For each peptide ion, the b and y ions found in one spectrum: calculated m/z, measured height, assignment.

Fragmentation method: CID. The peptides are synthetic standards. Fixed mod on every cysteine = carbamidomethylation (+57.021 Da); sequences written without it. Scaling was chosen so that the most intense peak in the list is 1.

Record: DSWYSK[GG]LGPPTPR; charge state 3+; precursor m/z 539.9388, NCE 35
peak 175.119 0.04 = y1
peak 187.113 0.02 = y3^2
peak 203.066 0.05 = b2
peak 235.640 0.04 = y4^2
peak 272.172 0.04 = y2
peak 284.166 1.00 = y5^2
peak 312.677 0.29 = y6^2
peak 369.219 0.07 = y7^2
peak 373.219 0.04 = y3
peak 389.146 0.10 = b3
peak 441.193 0.03 = b6^2
peak 470.272 0.55 = y4
peak 490.288 0.12 = y8^2
peak 497.735 0.16 = b7^2
peak 526.246 0.46 = b8^2
peak 533.804 0.08 = y9^2
peak 552.209 0.09 = b4
peak 567.325 0.78 = y5
peak 574.772 0.07 = b9^2
peak 615.336 0.54 = y10^2
peak 623.299 0.03 = b10^2
peak 624.346 0.45 = y6
peak 639.241 0.07 = b5
peak 673.822 0.02 = b11^2
peak 708.375 0.61 = y11^2
peak 722.349 0.03 = b12^2
peak 737.430 0.09 = y7
peak 751.891 0.05 = y12^2
peak 881.379 0.03 = b6
peak 994.463 0.12 = b7
peak 1051.484 0.21 = b8

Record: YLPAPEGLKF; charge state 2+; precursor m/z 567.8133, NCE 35
peak 277.155 0.16 = b2
peak 294.181 0.06 = y2
peak 345.695 0.01 = y6^2
peak 429.740 1.00 = y8^2
peak 445.245 0.02 = b4
peak 690.382 0.08 = y6
peak 841.445 0.08 = b8
peak 858.472 0.49 = y8
peak 969.540 0.01 = b9

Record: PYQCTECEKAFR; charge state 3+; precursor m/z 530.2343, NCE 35
peak 175.119 0.02 = y1
peak 261.123 0.16 = b2
peak 322.187 0.03 = y2
peak 389.182 0.10 = b3
peak 393.224 0.10 = y3
peak 405.700 0.13 = y6^2
peak 521.319 0.35 = y4
peak 549.213 0.02 = b4
peak 600.760 0.34 = y9^2
peak 634.258 0.02 = b10^2
peak 650.260 0.05 = b5
peak 664.790 1.00 = y10^2
peak 746.321 0.84 = y11^2
peak 779.303 0.03 = b6
peak 810.393 0.06 = y6
peak 939.435 0.02 = y7
peak 1040.483 0.02 = y8
peak 1068.376 0.01 = b8
peak 1200.514 0.01 = y9

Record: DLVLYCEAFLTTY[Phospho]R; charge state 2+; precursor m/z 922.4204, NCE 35
peak 328.187 0.12 = b3
peak 418.149 0.09 = y2
peak 441.271 0.13 = b4
peak 519.196 0.34 = y3
peak 604.334 0.17 = b5
peak 620.244 1.00 = y4
peak 702.289 0.08 = y10^2
peak 733.328 0.52 = y5
peak 758.831 0.36 = y11^2
peak 764.365 0.11 = b6
peak 808.365 0.20 = y12^2
peak 864.907 0.10 = y13^2
peak 880.396 0.64 = y6
peak 951.434 0.27 = y7
peak 964.444 0.33 = b8
peak 1080.476 0.19 = y8
peak 1111.513 0.47 = b9
peak 1224.597 0.73 = b10
peak 1240.507 0.47 = y9
peak 1325.645 0.24 = b11
peak 1403.570 0.60 = y10
peak 1426.692 0.03 = b12
peak 1516.654 0.22 = y11
peak 1669.722 0.04 = b13

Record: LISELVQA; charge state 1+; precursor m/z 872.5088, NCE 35
peak 317.182 0.04 = y3
peak 430.266 0.01 = y4
peak 443.250 0.10 = b4
peak 556.334 0.35 = b5
peak 559.309 0.02 = y5
peak 646.341 0.14 = y6
peak 655.403 1.00 = b6
peak 759.425 0.02 = y7
peak 783.461 0.95 = b7

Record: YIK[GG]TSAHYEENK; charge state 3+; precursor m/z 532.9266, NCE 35
peak 261.156 0.05 = y2
peak 277.155 0.06 = b2
peak 410.185 0.04 = y6^2
peak 445.704 0.02 = y7^2
peak 458.238 0.02 = b7^2
peak 489.220 0.04 = y8^2
peak 519.293 0.06 = b3
peak 539.744 0.03 = y9^2
peak 604.291 0.03 = b9^2
peak 660.813 1.00 = y10^2
peak 668.812 0.10 = b10^2
peak 682.304 0.06 = y5
peak 717.355 0.10 = y11^2
peak 725.833 0.02 = b11^2
peak 778.409 0.01 = b6
peak 819.363 0.01 = y6